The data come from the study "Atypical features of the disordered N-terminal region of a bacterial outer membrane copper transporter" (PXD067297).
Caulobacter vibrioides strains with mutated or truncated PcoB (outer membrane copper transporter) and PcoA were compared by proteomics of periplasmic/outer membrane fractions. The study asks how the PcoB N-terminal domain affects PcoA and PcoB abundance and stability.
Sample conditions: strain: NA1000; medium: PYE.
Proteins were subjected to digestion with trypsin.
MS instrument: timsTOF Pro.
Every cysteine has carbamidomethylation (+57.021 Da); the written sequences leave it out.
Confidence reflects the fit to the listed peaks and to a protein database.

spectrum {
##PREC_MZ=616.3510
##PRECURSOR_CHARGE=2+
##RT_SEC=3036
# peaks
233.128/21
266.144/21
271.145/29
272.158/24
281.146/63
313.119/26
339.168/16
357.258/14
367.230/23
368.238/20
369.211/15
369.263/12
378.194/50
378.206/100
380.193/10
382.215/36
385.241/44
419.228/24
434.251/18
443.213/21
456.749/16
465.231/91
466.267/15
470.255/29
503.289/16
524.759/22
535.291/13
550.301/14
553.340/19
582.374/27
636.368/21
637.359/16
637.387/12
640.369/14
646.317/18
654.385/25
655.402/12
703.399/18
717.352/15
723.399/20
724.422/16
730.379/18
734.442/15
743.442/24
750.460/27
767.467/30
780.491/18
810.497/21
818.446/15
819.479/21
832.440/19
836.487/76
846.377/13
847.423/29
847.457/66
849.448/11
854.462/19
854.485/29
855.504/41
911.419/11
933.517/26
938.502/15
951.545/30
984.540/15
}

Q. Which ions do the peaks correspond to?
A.
y2 281.15
y3 378.21
y4 465.23
y8 847.46
b4 385.24
b6 553.34
b7 654.39
b8 767.47
b9 854.49
b10 951.55
b4-H2O 367.23
b7-H2O 636.37
b9-H2O 836.49
internal-GLT 272.16
internal-GLTP 369.21

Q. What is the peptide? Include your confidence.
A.
1. LGLTPATISPYV | 0.99

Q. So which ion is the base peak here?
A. The m/z 378.206 peak is y3, meaning the last 3 residues (PYV), charge 1+.

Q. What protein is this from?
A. Methylglutaconyl-CoA hydratase (CCNA_02251, A0A0H3CA75), residues 156 to 167.

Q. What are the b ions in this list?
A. b4, b6, b7, b8, b9 and b10.

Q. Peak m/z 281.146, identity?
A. The ion y2 gives the peak at m/z 281.146; it corresponds to the last 2 residues (YV), charge 1+.